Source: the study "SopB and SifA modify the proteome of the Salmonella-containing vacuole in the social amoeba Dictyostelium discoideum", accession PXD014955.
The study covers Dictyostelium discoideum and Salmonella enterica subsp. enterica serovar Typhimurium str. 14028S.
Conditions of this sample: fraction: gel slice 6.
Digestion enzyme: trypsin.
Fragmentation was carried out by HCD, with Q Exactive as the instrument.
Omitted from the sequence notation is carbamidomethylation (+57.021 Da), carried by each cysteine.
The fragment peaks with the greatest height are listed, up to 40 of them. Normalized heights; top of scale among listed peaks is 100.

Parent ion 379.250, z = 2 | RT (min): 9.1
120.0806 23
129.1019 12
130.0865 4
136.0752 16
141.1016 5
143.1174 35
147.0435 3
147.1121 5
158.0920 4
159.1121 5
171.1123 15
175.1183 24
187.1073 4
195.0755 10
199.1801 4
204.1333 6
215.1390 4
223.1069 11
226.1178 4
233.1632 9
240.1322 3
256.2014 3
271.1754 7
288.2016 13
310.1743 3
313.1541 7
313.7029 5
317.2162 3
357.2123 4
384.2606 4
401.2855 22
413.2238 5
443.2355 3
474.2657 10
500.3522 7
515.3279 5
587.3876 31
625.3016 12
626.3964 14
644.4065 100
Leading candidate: IGSVIIR
Reliability: near certain
Modified residues: none | Elemental formula: C34H64N10O9 | Calculated mass: 756.4858 Da | Explained intensity: 64% | Bond coverage: 6 of 6
What each peak is: y1 = 175.1183; y2 = 288.2016; y3 = 401.2855; y4 = 500.3522; y5 = 587.3876; y6 = 644.4065; b2 = 171.1123; b4 = 357.2123; y1-NH3 = 158.0920; y2-NH3 = 271.1754; y3-NH3 = 384.2606; y6-H2O = 626.3964; y6-H2O++ = 313.7029; b3-H2O = 240.1322; a2 = 143.1174; SV-CO internal = 159.1121; SV internal = 187.1073